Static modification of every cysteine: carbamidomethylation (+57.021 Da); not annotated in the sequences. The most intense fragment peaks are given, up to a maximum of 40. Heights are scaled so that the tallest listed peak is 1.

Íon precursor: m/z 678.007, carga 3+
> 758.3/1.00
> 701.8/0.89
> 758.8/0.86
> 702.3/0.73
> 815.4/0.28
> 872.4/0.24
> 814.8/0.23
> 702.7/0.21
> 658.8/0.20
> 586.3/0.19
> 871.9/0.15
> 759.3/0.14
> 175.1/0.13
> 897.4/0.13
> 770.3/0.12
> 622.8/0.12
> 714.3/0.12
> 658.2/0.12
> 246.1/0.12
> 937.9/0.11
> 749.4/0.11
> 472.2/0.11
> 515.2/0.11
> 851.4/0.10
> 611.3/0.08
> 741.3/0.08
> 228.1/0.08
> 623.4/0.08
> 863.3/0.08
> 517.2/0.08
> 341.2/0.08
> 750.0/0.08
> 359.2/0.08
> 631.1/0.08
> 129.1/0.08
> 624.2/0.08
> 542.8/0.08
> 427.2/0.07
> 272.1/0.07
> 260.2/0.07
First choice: GTMNLLSACGLGVSRPNER
Est. probability: 0.99
Chemical formula: C82H142N28O28S2 | Share of listed intensity explained: 60% | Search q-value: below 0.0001 | Species: Trichodesmium erythraeum | Order taken from the database: G1-T2, G10-V13, S14-R15, P16-E18
Ions assigned: y6 at 758.3 | y13 2+ at 701.8 | y14 2+ at 758.8 | y15 2+ at 815.4 | y16 2+ at 872.4 | y12 2+ at 658.8 | y1 at 175.1 | y8-NH3 at 897.4 | b8-H2O at 770.3 | y11 2+ at 622.8 | y17 2+ at 937.9 | y14-H2O 2+ at 749.4 | y4 at 515.2 | y6-NH3 at 741.3 | b5 at 517.2 | b7 2+ at 359.2 | y10 2+ at 542.8 | b3-H2O at 272.1

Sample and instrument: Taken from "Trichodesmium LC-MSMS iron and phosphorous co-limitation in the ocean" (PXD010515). Organism of origin: Trichodesmium erythraeum IMS101. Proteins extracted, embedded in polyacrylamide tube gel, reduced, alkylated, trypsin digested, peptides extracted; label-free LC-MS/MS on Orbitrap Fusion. Conditions of this sample: strain: IMS101. The proteins were cleaved with trypsin. Instrument = Orbitrap Fusion. Low-resolution MS/MS; allow 0.5 m/z on fragment masses.